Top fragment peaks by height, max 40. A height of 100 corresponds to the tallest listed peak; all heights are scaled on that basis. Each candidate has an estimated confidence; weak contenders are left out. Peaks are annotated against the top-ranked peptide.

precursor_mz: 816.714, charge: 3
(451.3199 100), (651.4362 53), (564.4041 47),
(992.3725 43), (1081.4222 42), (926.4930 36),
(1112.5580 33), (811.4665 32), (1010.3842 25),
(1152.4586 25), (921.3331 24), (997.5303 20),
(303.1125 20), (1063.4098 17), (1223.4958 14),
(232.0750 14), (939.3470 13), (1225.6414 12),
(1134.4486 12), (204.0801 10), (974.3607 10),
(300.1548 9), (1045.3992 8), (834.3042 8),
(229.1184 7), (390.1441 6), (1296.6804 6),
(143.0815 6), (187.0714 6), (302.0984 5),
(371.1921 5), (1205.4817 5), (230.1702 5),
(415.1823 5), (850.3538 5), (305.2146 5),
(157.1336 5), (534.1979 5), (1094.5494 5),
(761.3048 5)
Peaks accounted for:
- 451.32: y1 +K(+304.21)
- 564.40: y2 +L
- 651.44: y3 +S
- 811.47: y4 +C(+57.02)
- 926.49: y5 +D
- 997.53: y6 +A
- 1112.56: y7 +D
- 1225.64: y8 +L
- 1296.68: y9 +A
- 232.08: b2 +C(+57.02)A
- 303.11: b3 +A
- 390.14: b4 +S
- 534.20: b6 +GS
- 939.35: b11
- 1010.38: b12 +A
- 1081.42: b13 +A
- 1152.46: b14 +A
- 1223.50: b15 +A
- 1094.55: y7-H2O
- 834.30: b10-H2O
- 921.33: b11-H2O
- 992.37: b12-H2O
- 1063.41: b13-H2O
- 1134.45: b14-H2O
- 1205.48: b15-H2O
- 204.08: a2
- 143.08: internal AA
- 187.07: internal DA
- 229.12: internal LD
- 300.15: internal ALD
- 302.10: internal DAD
- 371.19: internal AALD
- 415.18: internal LDAD
- 305.21: tag ion
Top hit: C(+57.02)AASGSSSSGSAAAALDADC(+57.02)SLK(+304.21)
Conf.: 0.99
Lower-ranked matches: none
Modified residues: carbamidomethylation on C1, carbamidomethylation on C20 and a TMTpro tag on K23
Formula: C90[13C]7H163N27[15N]2O40S2
Monoisotopic mass: 2447.1229 Da
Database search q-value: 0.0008
Stretches of unproven order: C1-A2, G5-S6, S7-S11

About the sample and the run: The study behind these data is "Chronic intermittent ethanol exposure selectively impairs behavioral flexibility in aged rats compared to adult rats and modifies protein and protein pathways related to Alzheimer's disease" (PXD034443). Organism: Rattus norvegicus. The sample: material: hippocampus; time: young adult (8 weeks old at start); tmt mix: ethanol gavage and water gavage rats; fraction: 9. Digestion: trypsin. The mass spectrometer was Q Exactive HF.